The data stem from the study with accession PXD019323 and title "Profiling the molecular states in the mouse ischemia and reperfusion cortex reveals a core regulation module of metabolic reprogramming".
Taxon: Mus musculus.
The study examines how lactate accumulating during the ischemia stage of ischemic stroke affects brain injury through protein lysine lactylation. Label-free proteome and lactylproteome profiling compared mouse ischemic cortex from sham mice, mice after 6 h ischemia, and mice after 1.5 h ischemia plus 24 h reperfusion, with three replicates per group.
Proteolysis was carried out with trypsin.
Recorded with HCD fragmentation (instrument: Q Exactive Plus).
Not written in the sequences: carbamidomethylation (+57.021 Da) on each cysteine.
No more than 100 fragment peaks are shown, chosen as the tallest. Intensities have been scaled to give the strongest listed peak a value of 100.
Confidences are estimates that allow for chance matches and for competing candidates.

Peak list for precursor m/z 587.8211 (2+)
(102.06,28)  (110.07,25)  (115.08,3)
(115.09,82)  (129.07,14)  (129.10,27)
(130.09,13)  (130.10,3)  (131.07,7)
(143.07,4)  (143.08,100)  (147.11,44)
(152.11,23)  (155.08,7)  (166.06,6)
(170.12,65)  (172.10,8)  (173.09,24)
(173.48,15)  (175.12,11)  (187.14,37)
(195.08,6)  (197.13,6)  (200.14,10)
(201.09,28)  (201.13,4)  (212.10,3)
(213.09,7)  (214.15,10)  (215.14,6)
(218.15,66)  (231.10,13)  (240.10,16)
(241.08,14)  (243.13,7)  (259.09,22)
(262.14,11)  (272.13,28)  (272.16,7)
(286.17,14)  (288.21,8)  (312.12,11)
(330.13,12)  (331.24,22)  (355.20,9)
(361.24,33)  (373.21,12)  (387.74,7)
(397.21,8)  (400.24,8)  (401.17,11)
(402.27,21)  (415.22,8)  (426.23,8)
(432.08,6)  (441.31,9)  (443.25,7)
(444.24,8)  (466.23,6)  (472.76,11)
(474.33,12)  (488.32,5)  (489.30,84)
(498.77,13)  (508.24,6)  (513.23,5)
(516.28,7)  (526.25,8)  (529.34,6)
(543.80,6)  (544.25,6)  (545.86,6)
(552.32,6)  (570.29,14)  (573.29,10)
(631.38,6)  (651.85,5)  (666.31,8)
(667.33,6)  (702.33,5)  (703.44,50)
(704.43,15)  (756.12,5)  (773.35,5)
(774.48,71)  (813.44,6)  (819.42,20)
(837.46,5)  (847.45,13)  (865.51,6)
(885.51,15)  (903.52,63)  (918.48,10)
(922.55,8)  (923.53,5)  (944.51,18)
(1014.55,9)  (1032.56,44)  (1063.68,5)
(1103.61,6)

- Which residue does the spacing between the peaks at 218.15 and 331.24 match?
  That is a gap of 113.09, so it matches leucine or isoleucine (L/I) (residue mass 113.08).

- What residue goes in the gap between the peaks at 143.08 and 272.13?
  A gap of 129.05 fits glutamate (E), residue mass 129.04.

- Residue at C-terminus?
  Lysine [K].

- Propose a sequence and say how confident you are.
  AAEEAK(hib)SAIAK (90%)

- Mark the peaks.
  102.06 -> E immonium; 115.09 -> a2; 129.10 -> y1-H2O; 130.09 -> y1-NH3; 143.08 -> b2; 147.11 -> y1; 173.09 -> int AE-CO; 200.14 -> y2-H2O; 201.09 -> int AE; 201.13 -> y2-NH3; 218.15 -> y2; 231.10 -> int EE-CO; 241.08 -> int EE-H2O; 259.09 -> int EE; 272.13 -> b3; 272.16 -> int SAI; 286.17 -> int AK(hib); 312.12 -> int AEE-H2O; 330.13 -> int AEE; 331.24 -> y3; 355.20 -> int AK(hib)S-H2O; 373.21 -> int AK(hib)S; 387.74 -> y7++; 397.21 -> int EAK(hib)-H2O; 401.17 -> b4; 402.27 -> y4; 415.22 -> int EAK(hib); 444.24 -> int AK(hib)SA; 489.30 -> y5; 703.44 -> y6; 774.48 -> y7; 885.51 -> y8-H2O; 903.52 -> y8; 1014.55 -> y9-H2O; 1032.56 -> y9

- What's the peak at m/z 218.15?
  m/z 218.15 is labelled y2, which refers to the last 2 residues (AK), charge 1+.

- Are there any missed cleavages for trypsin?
  None were missed.

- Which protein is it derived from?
  Radixin (Rdx, P26043), residues 395 to 405.